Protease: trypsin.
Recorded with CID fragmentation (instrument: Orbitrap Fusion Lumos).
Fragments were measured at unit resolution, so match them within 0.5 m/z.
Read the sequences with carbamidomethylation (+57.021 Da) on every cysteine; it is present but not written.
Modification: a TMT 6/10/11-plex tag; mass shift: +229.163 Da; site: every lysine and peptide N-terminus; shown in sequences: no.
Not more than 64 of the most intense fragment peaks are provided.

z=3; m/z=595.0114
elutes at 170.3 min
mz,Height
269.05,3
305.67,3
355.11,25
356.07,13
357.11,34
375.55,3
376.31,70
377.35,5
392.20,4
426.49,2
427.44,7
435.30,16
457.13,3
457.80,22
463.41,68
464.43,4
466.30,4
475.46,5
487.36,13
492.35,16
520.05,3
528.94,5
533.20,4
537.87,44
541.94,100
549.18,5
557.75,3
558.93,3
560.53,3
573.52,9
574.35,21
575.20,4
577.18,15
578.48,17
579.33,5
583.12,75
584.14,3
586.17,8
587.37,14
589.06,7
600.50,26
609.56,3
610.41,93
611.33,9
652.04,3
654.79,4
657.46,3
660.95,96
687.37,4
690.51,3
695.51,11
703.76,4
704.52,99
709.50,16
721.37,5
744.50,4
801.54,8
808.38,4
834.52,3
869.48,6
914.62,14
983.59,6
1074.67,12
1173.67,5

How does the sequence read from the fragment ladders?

With a charge of 3+, the precursor at m/z 595.0114 amounts to 1782.012 Da as a neutral molecule.

Reading from the C-terminal end, the y series starts at water plus a proton (19.018):
y1 376.31: +357.29 = K(+229.16)
y2 463.41: +87.10 = S
y3 610.41: +147.00 = F
y4 709.50: +99.09 = V
y5 869.48: +159.98 = C(+57.02)
From the final y ion to the full peptide (MH+): 913.54 = residues left unassigned

With a proton (1.007) as the starting point, the b ladder from the N-terminus reads:
b 487.36: +486.35 = possibly A + W, or C(+57.02) + P, or E + Q, or R + T, after taking off the terminal +229.16
b 600.50: +113.14 = L/I
b 657.46: +56.96 = G
b 744.50: +87.04 = S
b 801.54: +57.04 = G
b 914.62: +113.08 = L/I
b 1074.67: +160.05 = C(+57.02)
b 1173.67: +99.00 = V
From the final b ion to the full peptide (MH+, water subtracted): 591.34 = residues left unassigned

Combined: <486.35>LGSGLCVFSK. These steps give only the mass of each gap. Leu and Ile weigh the same, so both are written L.

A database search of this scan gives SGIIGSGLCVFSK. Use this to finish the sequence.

(+229.16)-SGI accounts for the 486.35 gap (calc. 486.300).
Total: 1782.012 Da calculated, 1782.012 Da from the precursor.

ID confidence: 99%
Peak labels: {"y(1)": 376.31, "y(1) isotope": 377.35, "y(5)^2": 435.30, "b(8)^2": 457.80, "y(2)": 463.41, "y(2) isotope": 464.43, "b(3)": 487.36, "b(9)-H2O^2": 528.94, "b(9)^2": 537.87, "b(10)-H2O^2": 578.48, "b(10)^2": 587.37, "b(4)": 600.50, "y(3)": 610.41, "y(3) isotope": 611.33, "b(11)-H2O^2": 652.04, "b(5)": 657.46, "b(11)^2": 660.95, "b(12)-H2O^2": 695.51, "b(12)^2": 704.52, "y(4)": 709.50, "b(6)": 744.50, "b(7)": 801.54, "y(5)": 869.48, "b(8)": 914.62, "b(9)": 1074.67, "b(10)": 1173.67}